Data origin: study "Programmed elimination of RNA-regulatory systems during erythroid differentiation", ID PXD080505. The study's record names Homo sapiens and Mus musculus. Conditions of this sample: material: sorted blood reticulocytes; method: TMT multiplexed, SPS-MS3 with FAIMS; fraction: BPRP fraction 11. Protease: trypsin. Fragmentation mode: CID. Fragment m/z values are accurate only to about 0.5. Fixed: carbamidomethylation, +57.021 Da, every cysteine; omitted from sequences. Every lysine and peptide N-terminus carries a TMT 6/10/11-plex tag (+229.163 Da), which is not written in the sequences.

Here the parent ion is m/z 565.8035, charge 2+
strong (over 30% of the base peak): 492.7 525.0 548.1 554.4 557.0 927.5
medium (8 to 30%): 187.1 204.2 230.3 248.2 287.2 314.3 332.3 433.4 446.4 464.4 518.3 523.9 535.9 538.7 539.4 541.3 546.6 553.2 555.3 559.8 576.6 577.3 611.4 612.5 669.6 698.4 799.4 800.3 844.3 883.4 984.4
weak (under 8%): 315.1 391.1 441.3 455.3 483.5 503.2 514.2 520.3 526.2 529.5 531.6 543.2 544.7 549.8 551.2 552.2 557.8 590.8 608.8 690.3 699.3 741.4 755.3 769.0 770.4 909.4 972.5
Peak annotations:
- y2 +GQ, 204.2
- y3 +Q, 332.3
- y5 +ST, 520.3
- y6 +G, 577.3
- y7 +L, 690.3
- y9 +PG, 844.3
- b1 +G, 287.2
- b3 +PG, 441.3
- b4 +L, 554.4
- b5 +G, 611.4
- b6 +S, 698.4
- b7 +T, 799.4
- b8 +Q, 927.5
- b9 +G, 984.4
- y2-NH3, 187.1
- y5-NH3, 503.2
- p-H2O(2+), 557.0
- b6 M+1, 699.3
- b7 M+1, 800.3
Assignment: GPGLGSTQGQ (99%)
Modified residues: only the fixed ones | Calculated mass: 1129.5930 Da | Matched intensity: 45% | Bond coverage: 8 of 9